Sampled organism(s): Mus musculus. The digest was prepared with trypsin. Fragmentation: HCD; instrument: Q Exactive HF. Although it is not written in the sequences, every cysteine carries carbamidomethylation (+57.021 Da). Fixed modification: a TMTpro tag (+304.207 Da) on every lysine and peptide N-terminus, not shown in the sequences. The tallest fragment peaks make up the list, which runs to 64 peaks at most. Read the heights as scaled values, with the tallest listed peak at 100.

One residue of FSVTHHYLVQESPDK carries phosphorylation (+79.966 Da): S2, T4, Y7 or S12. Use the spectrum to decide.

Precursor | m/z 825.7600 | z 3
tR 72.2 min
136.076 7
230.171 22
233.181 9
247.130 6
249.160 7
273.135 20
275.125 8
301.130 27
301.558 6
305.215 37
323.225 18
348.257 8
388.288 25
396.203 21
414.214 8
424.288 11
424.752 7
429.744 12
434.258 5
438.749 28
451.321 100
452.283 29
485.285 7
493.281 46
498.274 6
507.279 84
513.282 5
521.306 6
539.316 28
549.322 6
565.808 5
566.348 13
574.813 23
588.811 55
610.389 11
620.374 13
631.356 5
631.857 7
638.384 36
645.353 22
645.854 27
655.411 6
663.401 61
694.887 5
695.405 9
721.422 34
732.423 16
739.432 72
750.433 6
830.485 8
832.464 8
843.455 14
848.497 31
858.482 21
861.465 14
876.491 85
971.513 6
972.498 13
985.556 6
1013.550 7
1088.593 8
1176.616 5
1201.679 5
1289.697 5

The site is S12, that is, FSVTHHYLVQES[+79.9663]PDK. Ion(s) b(7)++ at 588.811, b(8)++ at 645.353 and b(9)++ at 694.887: match for S12, no match for Y7. Looking at b(6)++ at 507.279, b(4) at 739.432 and b(5) at 876.491, the match is with S12, not with T4. It is S12, and not S2, that fits b(6)++ at 507.279, b(4) at 739.432 and b(5) at 876.491.

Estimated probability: 99%
Annotated peaks: immonium Y = 136.076, HH-CO internal = 247.130, HY-CO internal = 273.135, HH internal = 275.125, HY internal = 301.130, intact tag = 305.215, HYL internal = 414.214, a(1) = 424.288, b(5)-H2O++ = 429.744, b(5)++ = 438.749, y(1) = 451.321, b(1) = 452.283, b(6)-H2O++ = 498.274, b(6)++ = 507.279, HYLV internal = 513.282, b(2)-H2O = 521.306, b(2) = 539.316, y(2)-NH3 = 549.322, y(2) = 566.348, b(7)++ = 588.811, a(3) = 610.389, b(3)-H2O = 620.374, b(3) = 638.384, b(8)++ = 645.353, b(8)++ 13C = 645.854, y(3) = 663.401, b(9)++ = 694.887, b(4)-H2O = 721.422, y(4)-H3PO4 = 732.423, b(4) = 739.432, a(5) = 848.497, b(5)-H2O = 858.482, y(5)-H3PO4 = 861.465, b(5) = 876.491, a(6) = 985.556, b(6) = 1013.550, y(7)-H3PO4 = 1088.593, b(7) = 1176.616, y(8)-H3PO4 = 1201.679, b(8) = 1289.697